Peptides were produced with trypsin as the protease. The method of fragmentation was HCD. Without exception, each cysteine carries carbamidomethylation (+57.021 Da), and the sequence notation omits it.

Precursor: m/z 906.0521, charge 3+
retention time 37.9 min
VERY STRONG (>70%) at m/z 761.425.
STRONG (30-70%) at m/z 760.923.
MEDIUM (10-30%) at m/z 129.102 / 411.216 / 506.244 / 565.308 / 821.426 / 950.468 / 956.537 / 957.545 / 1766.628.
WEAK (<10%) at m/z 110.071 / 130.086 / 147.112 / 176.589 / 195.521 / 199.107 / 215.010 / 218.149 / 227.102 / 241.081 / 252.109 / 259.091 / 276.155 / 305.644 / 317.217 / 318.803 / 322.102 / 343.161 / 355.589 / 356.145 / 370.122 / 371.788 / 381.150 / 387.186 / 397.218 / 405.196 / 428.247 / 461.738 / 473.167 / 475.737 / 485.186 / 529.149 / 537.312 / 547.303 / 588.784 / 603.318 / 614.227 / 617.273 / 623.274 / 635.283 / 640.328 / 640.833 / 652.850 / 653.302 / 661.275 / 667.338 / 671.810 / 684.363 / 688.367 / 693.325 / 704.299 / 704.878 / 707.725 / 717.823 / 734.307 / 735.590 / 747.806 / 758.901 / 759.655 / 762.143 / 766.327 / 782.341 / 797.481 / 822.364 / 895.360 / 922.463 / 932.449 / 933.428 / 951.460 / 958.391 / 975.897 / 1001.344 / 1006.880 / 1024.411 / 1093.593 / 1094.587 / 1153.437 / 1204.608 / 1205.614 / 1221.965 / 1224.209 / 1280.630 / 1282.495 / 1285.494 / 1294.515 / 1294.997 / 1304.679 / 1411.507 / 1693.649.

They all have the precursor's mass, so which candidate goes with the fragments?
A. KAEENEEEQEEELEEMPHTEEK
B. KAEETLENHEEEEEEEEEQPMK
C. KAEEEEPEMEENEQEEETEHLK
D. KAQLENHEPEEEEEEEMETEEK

D
Matched b and y fragment ions: 5 for A, 3 for B, 4 for C and 21 for D.

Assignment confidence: high, 99%
Matched peaks: y1-H2O+ = 129.10, b8+ = 950.47, b7+ = 821.43, y4+ = 506.24, b7++ = 411.22, y10+ = 1282.50, b8++ = 475.74, immonium H = 110.07, y6+ = 766.33, y8+ = 1024.41, internal EPE = 356.15, y1+ = 147.11, b6+ = 684.36, y2+ = 276.16, y5+ = 635.28, y9+ = 1153.44, y7+ = 895.36, internal PEEEE = 614.23, y3+ = 405.20, b6-NH3+ = 667.34, b12++ = 717.82, b16++ = 975.90, y1-NH3+ = 130.09, y3-H2O+ = 387.19, internal ENH = 381.15, b11++ = 653.30, b13++ = 782.34, internal EPEE = 485.19, y21++ = 1294.52, b8-NH3+ = 933.43, b8-H2O+ = 932.45, b10++ = 588.78, y5-H2O+ = 617.27